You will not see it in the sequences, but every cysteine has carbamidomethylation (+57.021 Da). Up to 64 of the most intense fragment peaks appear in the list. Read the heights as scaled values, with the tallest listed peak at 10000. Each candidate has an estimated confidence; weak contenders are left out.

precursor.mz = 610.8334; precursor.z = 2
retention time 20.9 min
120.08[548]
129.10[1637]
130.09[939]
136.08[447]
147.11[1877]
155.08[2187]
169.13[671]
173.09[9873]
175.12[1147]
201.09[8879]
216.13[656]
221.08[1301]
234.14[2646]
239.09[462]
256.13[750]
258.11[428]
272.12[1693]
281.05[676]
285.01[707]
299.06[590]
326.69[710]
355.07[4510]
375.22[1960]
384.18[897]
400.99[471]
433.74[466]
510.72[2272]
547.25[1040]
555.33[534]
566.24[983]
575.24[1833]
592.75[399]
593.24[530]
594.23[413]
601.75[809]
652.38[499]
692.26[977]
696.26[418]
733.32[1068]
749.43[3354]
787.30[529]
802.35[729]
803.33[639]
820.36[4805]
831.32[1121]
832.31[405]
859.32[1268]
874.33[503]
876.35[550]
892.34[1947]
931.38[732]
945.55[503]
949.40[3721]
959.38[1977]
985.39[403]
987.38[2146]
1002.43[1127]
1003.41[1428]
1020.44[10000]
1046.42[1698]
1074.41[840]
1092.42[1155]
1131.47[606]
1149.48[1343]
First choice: SSTPVPPPPSVR
Reliability: probable
Runners-up: none
PTMs: none | Calculated mass: 1219.6561 Da | Mass error: -3.1 ppm | Bonds covered: 5 of 11 | From protein: BAG family molecular chaperone regulator 3 (BAG3, F1MIU2) | Position in protein: 286-297 | Precursor neutral mass: 1219.652 Da | Residues the ladder does not order: S1-T3, P4-V5, P8-V11
Labelled peaks: y7 (749.43), y7^2 (375.22), y1 (175.12), y6^2 (326.69), y5 (555.33), y9 (945.55), y6 (652.38), b3-18 (258.11)

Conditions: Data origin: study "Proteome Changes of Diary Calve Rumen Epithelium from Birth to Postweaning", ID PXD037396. Organism of origin: Bos taurus. Sample conditions: strain: Holstein; material: rumen epithelium. Cleaved with trypsin. Instrument: Q Exactive HF; fragmentation: HCD.